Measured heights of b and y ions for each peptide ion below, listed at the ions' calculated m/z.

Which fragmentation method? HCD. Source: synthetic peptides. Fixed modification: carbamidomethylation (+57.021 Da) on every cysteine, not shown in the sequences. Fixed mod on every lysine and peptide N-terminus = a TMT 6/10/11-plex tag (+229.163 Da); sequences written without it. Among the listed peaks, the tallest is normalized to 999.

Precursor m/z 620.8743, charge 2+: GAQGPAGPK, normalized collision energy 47
ion at 287.192, 719 b1; ion at 358.229, 829 b2; ion at 376.276, 539 y1
ion at 473.328, 999 y2; ion at 486.287, 989 b3; ion at 530.350, 939 y3
ion at 543.309, 829 b4; ion at 601.387, 170 y4; ion at 698.440, 410 y5
ion at 711.399, 509 b6; ion at 755.461, 450 y6; ion at 768.420, 290 b7

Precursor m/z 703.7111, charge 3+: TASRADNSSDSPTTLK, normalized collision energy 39
ion at 323.198, 80 b4^2; ion at 331.218, 70 b1; ion at 376.276, 490 y1
ion at 394.758, 60 y5^2; ion at 402.255, 40 b2; ion at 416.230, 519 b6^2
ion at 473.251, 70 b7^2; ion at 489.287, 30 b3; ion at 489.360, 180 y2
ion at 560.283, 50 b9^2; ion at 582.819, 40 y9^2; ion at 590.407, 220 y3
ion at 617.797, 999 b10^2; ion at 661.313, 210 b11^2; ion at 691.455, 160 y4
ion at 760.363, 80 b13^2; ion at 788.508, 220 y5; ion at 810.887, 40 b14^2
ion at 831.452, 50 b6; ion at 867.429, 50 b15^2; ion at 875.540, 300 y6
ion at 990.567, 40 y7; ion at 1234.586, 70 b10; ion at 1278.674, 50 y10

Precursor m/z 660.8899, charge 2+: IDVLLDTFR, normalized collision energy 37
ion at 175.119, 400 y1; ion at 322.187, 60 y2; ion at 343.254, 190 b1
ion at 423.235, 999 y3; ion at 458.281, 569 b2; ion at 538.262, 60 y4
ion at 557.350, 300 b3; ion at 651.346, 50 y5; ion at 670.434, 440 b4
ion at 764.430, 90 y6; ion at 783.518, 180 b5; ion at 863.499, 340 y7
ion at 898.545, 659 b6; ion at 978.525, 240 y8; ion at 999.592, 100 b7

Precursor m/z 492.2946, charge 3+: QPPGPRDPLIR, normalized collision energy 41
ion at 175.119, 549 y1; ion at 249.674, 20 y4^2; ion at 288.203, 50 y2
ion at 358.229, 879 b1; ion at 401.287, 30 y3; ion at 431.758, 80 b6^2
ion at 455.282, 50 b2; ion at 462.275, 10 y8^2; ion at 489.272, 370 b7^2
ion at 498.340, 999 y4; ion at 510.801, 20 y9^2; ion at 537.798, 90 b8^2
ion at 552.334, 10 b3; ion at 559.327, 110 y10^2; ion at 594.340, 120 b9^2
ion at 609.356, 140 b4; ion at 613.367, 30 y5; ion at 650.882, 20 b10^2
ion at 706.409, 10 b5; ion at 1117.648, 20 y10

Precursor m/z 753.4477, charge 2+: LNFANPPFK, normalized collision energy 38
ion at 343.254, 250 b1; ion at 359.228, 30 y4^2; ion at 376.276, 320 y1
ion at 457.297, 330 b2; ion at 523.344, 80 y2; ion at 604.366, 270 b3
ion at 620.397, 300 y3; ion at 675.403, 280 b4; ion at 717.450, 999 y4
ion at 789.446, 460 b5; ion at 831.493, 110 y5; ion at 886.498, 40 b6
ion at 902.530, 50 y6; ion at 1049.598, 30 y7; ion at 1130.620, 10 b8
ion at 1163.641, 30 y8

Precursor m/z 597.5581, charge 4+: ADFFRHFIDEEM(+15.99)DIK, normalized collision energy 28
ion at 245.184, 30 y2^2; ion at 376.215, 140 y4^2; ion at 376.276, 999 y1
ion at 416.234, 50 b2; ion at 433.740, 20 b5^2; ion at 440.736, 10 y5^2
ion at 460.242, 70 b9^3; ion at 489.360, 240 y2; ion at 502.269, 40 b6^2
ion at 503.256, 70 b10^3; ion at 546.270, 170 b11^3; ion at 575.803, 70 b7^2
ion at 595.282, 210 b12^3; ion at 604.387, 340 y3; ion at 632.345, 130 b8^2
ion at 633.624, 340 b13^3; ion at 689.859, 160 b9^2; ion at 751.422, 30 y4
ion at 754.380, 110 b10^2; ion at 818.901, 200 b11^2; ion at 892.419, 20 b12^2
ion at 949.933, 100 b13^2

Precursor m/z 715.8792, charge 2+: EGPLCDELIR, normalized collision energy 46
ion at 175.119, 999 y1; ion at 288.203, 100 y2; ion at 359.213, 370 b1
ion at 401.287, 200 y3; ion at 416.234, 579 b2; ion at 513.287, 140 b3
ion at 530.330, 360 y4; ion at 626.371, 340 b4; ion at 645.357, 70 y5
ion at 786.402, 50 b5; ion at 805.387, 50 y6; ion at 901.429, 440 b6
ion at 918.471, 30 y7; ion at 1015.524, 30 y8; ion at 1030.471, 110 b7
ion at 1072.546, 100 y9

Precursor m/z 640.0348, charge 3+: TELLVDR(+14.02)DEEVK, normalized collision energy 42
ion at 331.218, 300 b1; ion at 376.276, 909 y1; ion at 460.260, 749 b2
ion at 475.344, 609 y2; ion at 509.790, 789 y6^2; ion at 535.824, 70 b7^2
ion at 567.304, 50 y7^2; ion at 573.345, 979 b3; ion at 593.337, 260 b8^2
ion at 604.387, 320 y3; ion at 616.838, 60 y8^2; ion at 657.859, 120 b9^2
ion at 673.380, 90 y9^2; ion at 686.429, 999 b4; ion at 722.380, 220 b10^2
ion at 729.922, 170 y10^2; ion at 733.429, 360 y4; ion at 771.914, 80 b11^2
ion at 785.497, 320 b5; ion at 794.443, 140 y11^2; ion at 848.456, 380 y5
ion at 900.524, 470 b6; ion at 1443.753, 30 b10

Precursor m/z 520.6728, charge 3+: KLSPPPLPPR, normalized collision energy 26
ion at 175.119, 70 y1; ion at 290.184, 20 y5^2; ion at 294.218, 90 b1^2
ion at 338.711, 110 y6^2; ion at 350.760, 170 b2^2; ion at 369.224, 60 y3
ion at 387.237, 350 y7^2; ion at 394.276, 999 b3^2; ion at 442.802, 60 b4^2
ion at 491.328, 50 b5^2; ion at 539.855, 20 b6^2; ion at 579.361, 160 y5
ion at 587.428, 20 b1; ion at 596.397, 390 b7^2; ion at 644.923, 30 b8^2
ion at 676.414, 190 y6; ion at 693.450, 40 b9^2; ion at 700.512, 20 b2
ion at 773.467, 450 y7; ion at 787.544, 200 b3; ion at 860.499, 90 y8
ion at 973.583, 40 y9

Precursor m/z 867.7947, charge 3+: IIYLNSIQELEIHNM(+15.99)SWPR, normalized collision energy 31
ion at 175.119, 71 y1; ion at 272.172, 392 y2; ion at 343.254, 214 b1
ion at 456.338, 250 b2; ion at 472.214, 321 y7^2; ion at 528.756, 178 y8^2
ion at 545.283, 178 y4; ion at 593.277, 71 y9^2; ion at 619.402, 500 b3
ion at 649.819, 143 y10^2; ion at 692.318, 107 y5; ion at 714.340, 36 y11^2
ion at 732.486, 642 b4; ion at 778.370, 71 y12^2; ion at 806.361, 500 y6
ion at 898.511, 178 b13^2; ion at 933.561, 999 b6; ion at 943.420, 820 y7
ion at 955.533, 107 b14^2; ion at 1029.051, 71 b15^2; ion at 1046.645, 714 b7
ion at 1056.504, 392 y8; ion at 1072.567, 71 b16^2; ion at 1073.523, 36 y17^2
ion at 1130.065, 36 y18^2; ion at 1165.606, 71 b17^2; ion at 1174.703, 250 b8
ion at 1185.547, 428 y9; ion at 1298.631, 214 y10; ion at 1303.746, 321 b9
ion at 1416.830, 107 b10; ion at 1427.674, 178 y11; ion at 1545.873, 178 b11
ion at 1555.732, 178 y12; ion at 1658.957, 107 b12

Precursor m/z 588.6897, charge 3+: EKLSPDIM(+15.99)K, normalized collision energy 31
ion at 318.701, 20 y3^2; ion at 358.739, 110 b2^2; ion at 359.213, 50 b1
ion at 376.276, 110 y1; ion at 415.281, 170 b3^2; ion at 424.741, 90 y5^2
ion at 458.797, 969 b4^2; ion at 468.257, 20 y6^2; ion at 507.323, 20 b5^2
ion at 523.311, 80 y2; ion at 564.837, 999 b6^2; ion at 621.379, 110 b7^2
ion at 636.395, 170 y3; ion at 694.897, 30 b8^2; ion at 703.428, 30 y8^2
ion at 716.471, 10 b2; ion at 751.422, 20 y4; ion at 829.555, 20 b3
ion at 848.475, 110 y5; ion at 916.587, 60 b4; ion at 935.507, 30 y6
ion at 1128.667, 30 b6; ion at 1241.751, 10 b7